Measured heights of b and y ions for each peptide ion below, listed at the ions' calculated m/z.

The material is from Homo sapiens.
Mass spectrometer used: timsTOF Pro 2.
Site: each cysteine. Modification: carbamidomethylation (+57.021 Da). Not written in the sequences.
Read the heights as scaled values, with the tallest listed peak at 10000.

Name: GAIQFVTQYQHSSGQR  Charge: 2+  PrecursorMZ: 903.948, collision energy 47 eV
242.15: 4060 b3, 360.20: 6235 y3, 370.21: 6040 b4, 447.23: 8911 y4, 517.28: 4951 b5, 534.26: 6929 y5,
616.35: 6138 b6, 671.32: 6636 y6, 717.39: 3862 b7, 799.38: 4158 y7, 845.45: 10000 b8, 962.44: 4851 y8,
1008.51: 4951 b9, 1090.50: 6436 y9, 1191.55: 4951 y10, 1273.63: 3367 b11, 1290.62: 5942 y11, 1360.66: 4258 b12,
1437.69: 2476 y12, 1565.75: 4851 y13

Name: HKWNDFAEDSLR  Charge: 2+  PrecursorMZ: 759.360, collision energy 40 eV
266.16: 8335 b2, 375.24: 10000 y3, 452.24: 6353 b3, 490.26: 7290 y4, 566.28: 6250 b4, 681.31: 7290 b5,
690.34: 3230 y6, 828.38: 6665 b6, 837.41: 8647 y7, 899.42: 5835 b7, 952.44: 7500 y8, 1028.46: 5312 b8,
1066.48: 7397 y9, 1143.49: 938 b9, 1230.52: 5103 b10, 1252.56: 8853 y10, 1380.65: 2812 y11

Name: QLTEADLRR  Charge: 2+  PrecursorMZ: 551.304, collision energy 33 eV
242.15: 4036 b2, 331.22: 6055 y2, 444.30: 8159 y3, 543.28: 10000 b5, 630.37: 9912 y5, 658.30: 7104 b6,
759.41: 2192 y6, 771.39: 5000 b7, 860.46: 5176 y7, 927.49: 2808 b8, 973.54: 3772 y8

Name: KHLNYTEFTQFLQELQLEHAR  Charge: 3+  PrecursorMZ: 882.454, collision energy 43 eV
379.20: 3372 b6²⁺, 383.21: 3091 y3, 433.75: 5112 y7²⁺, 512.26: 2191 y4, 562.30: 10000 y9²⁺, 567.78: 5845 b9²⁺,
625.34: 3372 y5, 656.35: 6348 b5, 705.35: 5396 b11²⁺, 753.40: 618 y6, 756.40: 3989 y12²⁺, 757.40: 1686 b6,
761.89: 6069 b12²⁺, 866.48: 3708 y7, 890.44: 3203 b14²⁺, 995.51: 3708 y16²⁺, 995.53: 2585 y8, 1033.51: 4551 b8,
1077.04: 3372 y17²⁺, 1123.59: 3708 y9, 1134.06: 2754 y18²⁺, 1134.56: 6909 b9, 1190.60: 4326 y19²⁺, 1200.60: 2866 b19²⁺,
1236.67: 1573 y10, 1259.13: 5059 y20²⁺

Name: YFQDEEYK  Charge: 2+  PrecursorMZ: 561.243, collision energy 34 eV
310.18: 2026 y2, 311.14: 2290 b2, 439.20: 2316 b3, 439.22: 6133 y3, 554.22: 869 b4, 568.26: 2683 y4,
683.27: 1658 b5, 683.29: 7739 y5, 811.35: 10000 y6, 812.31: 2368 b6, 958.42: 5239 y7

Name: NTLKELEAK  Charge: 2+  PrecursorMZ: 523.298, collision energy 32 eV
460.28: 9067 y4, 589.32: 10000 y5, 717.41: 3101 y6, 830.50: 4961 y7, 931.55: 3953 y8

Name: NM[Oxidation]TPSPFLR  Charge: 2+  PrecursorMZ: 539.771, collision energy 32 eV
262.09: 4590 b2, 532.32: 2367 y4, 547.22: 4541 b5, 619.36: 3333 y5, 716.41: 10000 y6, 817.46: 3962 y7,
904.42: 1836 b8, 964.49: 2754 y8

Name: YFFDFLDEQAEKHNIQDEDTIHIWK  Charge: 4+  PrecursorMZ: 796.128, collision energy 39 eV
311.14: 6001 b2, 333.19: 7715 y2, 399.24: 8428 y6²⁺, 446.28: 3286 y3, 458.21: 6855 b3, 573.23: 7856 b4,
583.34: 3928 y4, 642.81: 4285 y10²⁺, 696.42: 1643 y5, 699.36: 4143 y11²⁺, 720.30: 714 b5, 767.35: 1714 b12²⁺,
797.47: 3357 y6, 824.91: 3572 y13²⁺, 833.39: 4072 b6, 912.49: 6641 y7, 948.41: 2142 b7, 949.44: 643 b15²⁺,
953.48: 3713 y15²⁺, 988.99: 5142 y16²⁺, 1053.02: 5498 y17²⁺, 1077.46: 1571 b8, 1117.55: 4214 y18²⁺, 1156.56: 6572 y9,
1175.06: 3643 y19²⁺, 1231.60: 10000 y20²⁺, 1243.54: 1643 b20²⁺, 1284.62: 4358 y10, 1300.08: 4072 b21²⁺, 1533.69: 6069 b12

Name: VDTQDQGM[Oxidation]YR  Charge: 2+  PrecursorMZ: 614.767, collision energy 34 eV
542.24: 5703 y4, 559.24: 4111 b5, 670.30: 5234 y5, 785.32: 1963 y6, 913.38: 5513 y7, 1014.43: 1869 y8,
1129.46: 10000 y9

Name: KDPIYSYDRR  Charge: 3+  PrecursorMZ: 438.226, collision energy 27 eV
331.22: 4060 y2, 348.67: 6636 y5²⁺, 434.22: 3118 b7²⁺, 486.75: 6289 y7²⁺, 491.73: 4060 b8²⁺, 535.27: 10000 y8²⁺,
592.79: 5347 y9²⁺, 609.31: 3564 y4, 696.34: 3020 y5, 859.41: 2625 y6, 972.49: 2030 y7

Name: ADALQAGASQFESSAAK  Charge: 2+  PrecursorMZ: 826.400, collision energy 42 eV
258.11: 8833 b3, 371.19: 6333 b4, 463.25: 8916 y5, 499.25: 2167 b5, 570.29: 4583 b6, 592.29: 5000 y6,
627.31: 4250 b7, 739.36: 4500 y7, 867.42: 1500 y8, 954.45: 10000 y9, 1025.49: 7002 y10, 1082.51: 3416 y11,
1153.55: 1750 y12, 1281.61: 5581 y13

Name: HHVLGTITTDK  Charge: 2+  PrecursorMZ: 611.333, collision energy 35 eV
262.14: 3608 y2, 275.13: 4614 b2, 363.19: 4202 y3, 374.19: 7217 b3, 464.24: 10000 y4, 487.28: 1124 b4,
544.30: 2603 b5, 577.32: 3906 y5, 645.35: 3550 b6, 678.37: 4082 y6, 735.39: 3433 y7, 758.43: 3313 b7,
848.47: 3906 y8, 859.48: 3313 b8, 947.54: 8286 y9, 1075.55: 2839 b10, 1084.60: 4143 y10